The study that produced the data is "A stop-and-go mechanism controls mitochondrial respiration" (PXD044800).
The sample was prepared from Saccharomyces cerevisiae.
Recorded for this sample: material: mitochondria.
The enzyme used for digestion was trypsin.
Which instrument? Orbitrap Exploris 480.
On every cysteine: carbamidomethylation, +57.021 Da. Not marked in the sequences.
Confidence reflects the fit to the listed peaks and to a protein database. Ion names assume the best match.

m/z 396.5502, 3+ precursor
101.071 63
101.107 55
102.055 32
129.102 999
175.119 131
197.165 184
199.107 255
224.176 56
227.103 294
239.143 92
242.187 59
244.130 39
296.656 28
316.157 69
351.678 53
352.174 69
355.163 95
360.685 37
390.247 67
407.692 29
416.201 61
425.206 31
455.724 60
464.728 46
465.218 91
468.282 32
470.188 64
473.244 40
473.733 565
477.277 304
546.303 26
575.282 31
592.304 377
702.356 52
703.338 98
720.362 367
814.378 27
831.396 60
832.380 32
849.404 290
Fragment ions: 175.119 is y1 | 390.247 is y3 | 477.277 is y4 | 239.143 is y4 2+ | 592.304 is y5 | 296.656 is y5 2+ | 720.362 is y6 | 360.685 is y6 2+ | 849.404 is y7 | 425.206 is y7 2+ | 473.733 is y8 2+ | 316.157 is y8 3+ | 242.187 is b2 | 468.282 is b4 | 575.282 is y5-NH3 | 702.356 is y6-H2O | 703.338 is y6-NH3 | 351.678 is y6-H2O 2+ | 352.174 is y6-NH3 2+ | 831.396 is y7-H2O | 832.380 is y7-NH3 | 416.201 is y7-H2O 2+ | 464.728 is y8-H2O 2+ | 465.218 is y8-NH3 2+ | 224.176 is b2-H2O | 101.107 is a1 | 199.107 is internal PE-CO | 227.103 is internal PE | 355.163 is internal PEQ | 470.188 is internal PEQN[Deamidated] | 101.071 is imm Q | 102.055 is imm E
Possible sequences:
1) KIPEQN[Deamidated]SSKR (confidence 99%)
Monoisotopic mass: 1186.6306 Da; Cleavages seen: 7 of 9; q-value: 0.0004; Source protein: Rotenone-insensitive NADH-ubiquinone oxidoreductase, mitochondrial (NDI1, P32340); Location: 353-362; Observed mass: 1186.629 Da